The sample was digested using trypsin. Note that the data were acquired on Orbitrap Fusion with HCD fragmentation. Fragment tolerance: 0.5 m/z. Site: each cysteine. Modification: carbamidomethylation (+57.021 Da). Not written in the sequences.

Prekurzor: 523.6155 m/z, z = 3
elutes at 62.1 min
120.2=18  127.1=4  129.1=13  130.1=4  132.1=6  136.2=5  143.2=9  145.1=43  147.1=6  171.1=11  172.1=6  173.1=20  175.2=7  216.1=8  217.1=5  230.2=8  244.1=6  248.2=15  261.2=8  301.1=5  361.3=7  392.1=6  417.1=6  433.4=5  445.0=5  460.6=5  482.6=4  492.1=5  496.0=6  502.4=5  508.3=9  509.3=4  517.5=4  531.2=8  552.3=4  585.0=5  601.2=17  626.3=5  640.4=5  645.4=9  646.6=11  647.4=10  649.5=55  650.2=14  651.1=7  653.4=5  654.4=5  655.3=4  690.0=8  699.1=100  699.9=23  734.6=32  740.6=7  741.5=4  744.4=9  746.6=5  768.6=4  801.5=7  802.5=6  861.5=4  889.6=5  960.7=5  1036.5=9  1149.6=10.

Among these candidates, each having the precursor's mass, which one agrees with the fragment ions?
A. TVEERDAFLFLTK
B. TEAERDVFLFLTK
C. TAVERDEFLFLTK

Answer C: TAVERDEFLFLTK. Matches among the b and y ions: 8 for A, 9 for B and 12 for C.

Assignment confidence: 0.99
Annotation: 699.1 = y_11(2+); 649.5 = y_10(2+); 145.1 = a_2; 734.6 = y_12(2+); 173.1 = b_2; 120.2 = immonium F; 248.2 = y_2; 129.1 = y_1-H2O; 508.3 = y_4; 230.2 = y_2-H2O; 531.2 = b_9(2+); 801.5 = b_7; 361.3 = y_3; 244.1 = a_3; 147.1 = y_1; 585.0 = y_9(2+); 768.6 = y_6